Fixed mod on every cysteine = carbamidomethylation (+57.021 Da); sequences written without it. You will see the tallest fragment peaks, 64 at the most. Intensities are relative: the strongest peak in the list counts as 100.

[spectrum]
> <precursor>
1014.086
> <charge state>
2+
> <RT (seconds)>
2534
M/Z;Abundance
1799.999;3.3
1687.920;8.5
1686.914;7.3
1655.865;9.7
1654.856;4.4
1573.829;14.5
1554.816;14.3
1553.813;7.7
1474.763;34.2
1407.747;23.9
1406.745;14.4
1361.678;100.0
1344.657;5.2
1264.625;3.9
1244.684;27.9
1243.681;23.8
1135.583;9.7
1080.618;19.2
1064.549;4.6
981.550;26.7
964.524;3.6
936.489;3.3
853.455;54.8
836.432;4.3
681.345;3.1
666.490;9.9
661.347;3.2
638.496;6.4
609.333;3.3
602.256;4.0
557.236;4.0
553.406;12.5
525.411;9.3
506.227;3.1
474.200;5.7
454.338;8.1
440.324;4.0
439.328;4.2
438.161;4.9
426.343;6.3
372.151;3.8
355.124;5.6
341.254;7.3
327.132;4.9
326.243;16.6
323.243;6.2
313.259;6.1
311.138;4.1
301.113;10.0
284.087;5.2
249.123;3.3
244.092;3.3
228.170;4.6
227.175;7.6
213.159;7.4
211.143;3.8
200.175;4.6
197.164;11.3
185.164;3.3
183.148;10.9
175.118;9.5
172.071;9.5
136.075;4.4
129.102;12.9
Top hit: KVLLVLPEAQNNVYLSAR
Posterior probability: 99%
Also possible: none
Formula: C92H155N25O26
Calculated mass: 2026.1575 Da
Matched intensity: 47%
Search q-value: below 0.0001
Source protein: Large ribosomal subunit protein uL4 (rplD, A0A0S3UJA6)
Location: 152-169
Organism: Prevotella intermedia
Observed mass: 2026.157 Da
Fragment assignments:
1361.68 → y12
1474.76 → y13
326.24 → internal VLL
1573.83 → y14
553.41 → b5
666.49 → b6
1135.58 → y10
175.12 → y1
525.41 → a5
1687.92 → y15 M+1
454.34 → b4
341.25 → b3
1686.91 → y15
638.50 → a6
426.34 → a4
323.24 → b3-H2O
313.26 → a3
1344.66 → y12-NH3
200.18 → a2
228.17 → b2
1064.55 → y9
136.08 → immonium Y
439.33 → internal LLVL
1264.63 → y11
211.14 → b2-NH3
936.49 → y8
1800.00 → y16
609.33 → y5
681.35 → y12^2+
Probable second peptide in the scan: GNEATFYYVKPGTFYLR/2 at m/z 1013.50, with b2 172.07, b3 301.11, b4 372.15, y7 853.46, y8 981.55, y9 1080.62, y10 1243.68, y11 1406.75, y12 1553.81, y13 1654.86

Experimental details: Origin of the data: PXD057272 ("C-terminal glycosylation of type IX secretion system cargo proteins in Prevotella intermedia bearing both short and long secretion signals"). Sample source (organism): Prevotella intermedia ATCC 25611 = DSM 20706. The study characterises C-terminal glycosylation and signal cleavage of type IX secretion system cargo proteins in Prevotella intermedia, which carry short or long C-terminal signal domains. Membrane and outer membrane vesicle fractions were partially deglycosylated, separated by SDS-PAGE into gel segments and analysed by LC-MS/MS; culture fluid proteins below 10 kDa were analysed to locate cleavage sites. Sample conditions: strain: ATCC 25611; medium: brain-heart infusion and tryptic soy broth with hemin, vitamin K and cysteine; time: 24 h growth. The proteins underwent trypsin digestion. Spectra from Orbitrap Fusion Lumos.